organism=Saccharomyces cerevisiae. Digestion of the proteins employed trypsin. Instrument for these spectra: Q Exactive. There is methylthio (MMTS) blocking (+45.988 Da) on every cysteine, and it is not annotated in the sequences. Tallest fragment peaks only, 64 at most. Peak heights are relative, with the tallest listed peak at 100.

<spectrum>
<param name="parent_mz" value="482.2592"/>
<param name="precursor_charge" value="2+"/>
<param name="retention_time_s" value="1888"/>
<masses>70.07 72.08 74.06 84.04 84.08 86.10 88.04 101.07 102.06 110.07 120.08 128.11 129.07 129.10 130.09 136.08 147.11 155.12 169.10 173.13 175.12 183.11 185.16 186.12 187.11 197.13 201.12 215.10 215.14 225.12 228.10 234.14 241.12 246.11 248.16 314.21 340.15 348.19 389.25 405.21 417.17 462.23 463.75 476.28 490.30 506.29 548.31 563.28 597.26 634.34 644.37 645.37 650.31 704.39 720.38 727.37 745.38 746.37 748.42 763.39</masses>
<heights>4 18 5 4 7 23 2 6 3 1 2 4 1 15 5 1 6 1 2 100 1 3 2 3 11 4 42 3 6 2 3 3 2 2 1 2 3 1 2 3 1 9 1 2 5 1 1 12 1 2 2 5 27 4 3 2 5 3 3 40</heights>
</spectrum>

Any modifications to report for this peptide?
Modifications to report: none.

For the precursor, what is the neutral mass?
962.504 Da, i.e. (m/z − 1.00728) × 2.

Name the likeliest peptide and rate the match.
{"TVLSTGGNSK": "firm"}

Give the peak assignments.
[(72.08, "Imm-V"), (74.06, "a1"), (84.08, "Imm-K-17"), (86.10, "Imm-L/I"), (129.10, "y1-18"), (130.09, "y1-17"), (147.11, "y1"), (173.13, "a2"), (183.11, "b2-18"), (201.12, "b2"), (228.10, "STG-18 internal"), (234.14, "y2"), (246.11, "STG internal"), (314.21, "b3"), (348.19, "y3"), (405.21, "y4"), (462.23, "y5"), (563.28, "y6"), (650.31, "y7"), (745.38, "y8-18"), (746.37, "y8-17"), (763.39, "y8")]

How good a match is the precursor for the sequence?
Theory gives m/z 482.2589; the error is then +0.6 ppm.

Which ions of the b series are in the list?
b2 and b3.

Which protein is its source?
Protein phosphatase 2C homolog 3 (PTC3, P34221), residues 144 to 153.